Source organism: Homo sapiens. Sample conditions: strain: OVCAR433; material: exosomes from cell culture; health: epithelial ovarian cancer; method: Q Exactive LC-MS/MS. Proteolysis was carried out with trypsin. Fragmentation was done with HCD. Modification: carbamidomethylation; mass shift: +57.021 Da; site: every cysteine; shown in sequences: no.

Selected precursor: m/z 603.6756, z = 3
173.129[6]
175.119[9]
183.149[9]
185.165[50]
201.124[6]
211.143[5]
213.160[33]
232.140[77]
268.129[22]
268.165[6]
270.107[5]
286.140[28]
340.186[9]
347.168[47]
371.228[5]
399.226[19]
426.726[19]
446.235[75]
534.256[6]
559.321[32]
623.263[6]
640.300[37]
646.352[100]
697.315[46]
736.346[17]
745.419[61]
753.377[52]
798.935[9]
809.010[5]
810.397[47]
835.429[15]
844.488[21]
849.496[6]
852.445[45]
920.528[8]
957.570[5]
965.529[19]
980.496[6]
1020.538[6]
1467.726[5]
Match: IVPLENGEIVVSLVN[Deamidated]GR
P(correct): 99%
Next best: none
Modifications: deamidation on N15
Precursor mass error: +0.3 ppm
Explained intensity: 65%
Backbone bonds with an ion: 10 of 16
Organism: Homo sapiens
Neutral mass: 1808.005 Da
Interpreted peaks:
173.129[6] "int(SL-CO)"
175.119[9] "y1"
183.149[9] "int(PL-CO)"
185.165[50] "a2"
201.124[6] "int(SL)"
211.143[5] "int(PL)"
213.160[33] "b2"
232.140[77] "y2"
268.129[22] "?"
268.165[6] "?"
270.107[5] "?"
286.140[28] "?"
340.186[9] "int(PLE)"
347.168[47] "y3"
371.228[5] "?"
399.226[19] "int(GEIV)"
426.726[19] "?"
446.235[75] "y4"
534.256[6] "?"
559.321[32] "y5"
623.263[6] "?"
640.300[37] "?"
646.352[100] "y6"
697.315[46] "?"
736.346[17] "?"
745.419[61] "y7"
753.377[52] "?"
798.935[9] "y15 2+"
809.010[5] "?"
810.397[47] "?"
835.429[15] "?"
844.488[21] "y8"
849.496[6] "?"
852.445[45] "b8"
920.528[8] "?"
957.570[5] "y9"
965.529[19] "b9"
980.496[6] "?"
1020.538[6] "?"
1467.726[5] "?"